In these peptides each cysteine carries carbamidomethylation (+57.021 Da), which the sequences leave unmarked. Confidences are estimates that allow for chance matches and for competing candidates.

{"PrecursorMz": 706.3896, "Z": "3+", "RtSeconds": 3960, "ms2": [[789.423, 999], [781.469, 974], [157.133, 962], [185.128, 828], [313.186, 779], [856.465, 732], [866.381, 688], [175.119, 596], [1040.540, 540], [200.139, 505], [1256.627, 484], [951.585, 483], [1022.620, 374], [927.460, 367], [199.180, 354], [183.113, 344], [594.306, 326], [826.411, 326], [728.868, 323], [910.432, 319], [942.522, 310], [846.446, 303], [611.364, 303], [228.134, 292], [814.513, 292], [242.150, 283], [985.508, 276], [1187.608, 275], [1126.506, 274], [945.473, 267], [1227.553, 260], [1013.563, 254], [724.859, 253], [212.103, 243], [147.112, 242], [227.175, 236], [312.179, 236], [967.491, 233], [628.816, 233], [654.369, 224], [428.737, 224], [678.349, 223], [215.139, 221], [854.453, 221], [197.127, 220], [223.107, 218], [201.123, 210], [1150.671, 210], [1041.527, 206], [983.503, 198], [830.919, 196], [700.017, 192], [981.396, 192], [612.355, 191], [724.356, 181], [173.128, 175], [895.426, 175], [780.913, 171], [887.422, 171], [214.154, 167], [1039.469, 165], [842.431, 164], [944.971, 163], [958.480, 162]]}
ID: ALQINPNSEQAGIGLSLVHR
Assignment confidence: near certain, 99%
PTMs: none
Molecular formula: C91H153N29O29
Error: +3.8 ppm
Backbone bonds with an ion: 11 of 19
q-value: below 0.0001
Species: Nasonia vitripennis
What each peak is: y1 = 175.119, y2 = 312.179, y5 = 611.364, y7 = 781.469, y9 = 951.585, y10 = 1022.620, y11 = 1150.671, y15++ = 789.423, y16++ = 846.446, b2 = 185.128, b3 = 313.186, b9 = 967.491, y15-NH3++ = 780.913, a2 = 157.133, int GIG = 228.134, int AGI = 242.150

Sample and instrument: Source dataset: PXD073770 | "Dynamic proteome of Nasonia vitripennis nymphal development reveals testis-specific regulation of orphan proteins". Biological source: Nasonia vitripennis. Proteolysis: trypsin. Tandem mass spectra were obtained on Q Exactive HF.